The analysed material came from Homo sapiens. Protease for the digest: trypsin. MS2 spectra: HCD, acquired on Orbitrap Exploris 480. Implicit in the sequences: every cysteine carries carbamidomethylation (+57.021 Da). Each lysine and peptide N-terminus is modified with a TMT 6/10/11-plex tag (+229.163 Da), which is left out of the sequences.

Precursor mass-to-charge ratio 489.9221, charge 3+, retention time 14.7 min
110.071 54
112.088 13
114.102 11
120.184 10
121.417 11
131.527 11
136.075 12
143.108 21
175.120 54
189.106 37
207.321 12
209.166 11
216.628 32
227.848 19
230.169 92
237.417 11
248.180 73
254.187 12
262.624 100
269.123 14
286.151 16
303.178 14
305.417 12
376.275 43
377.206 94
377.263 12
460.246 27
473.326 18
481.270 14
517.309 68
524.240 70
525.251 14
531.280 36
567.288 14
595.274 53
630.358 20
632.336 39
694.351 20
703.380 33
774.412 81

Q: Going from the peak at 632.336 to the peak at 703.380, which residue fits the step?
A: Subtraction gives 71.044, which matches the residue mass of alanine (A) (71.037).

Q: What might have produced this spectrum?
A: M(ox)M(ox)AVAADTLQR (prob. 0.99)

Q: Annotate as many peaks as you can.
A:
m/z 175.120: y1
m/z 303.178: y2
m/z 517.309: y4
m/z 632.336: y5
m/z 703.380: y6
m/z 774.412: y7
m/z 377.206: b1
m/z 524.240: b2
m/z 595.274: b3
m/z 694.351: b4
m/z 286.151: y2-NH3
m/z 460.246: b2-CH4SO
m/z 531.280: b3-CH4SO
m/z 567.288: a3
m/z 112.088: immonium R-NH3
m/z 230.169: cleaved tag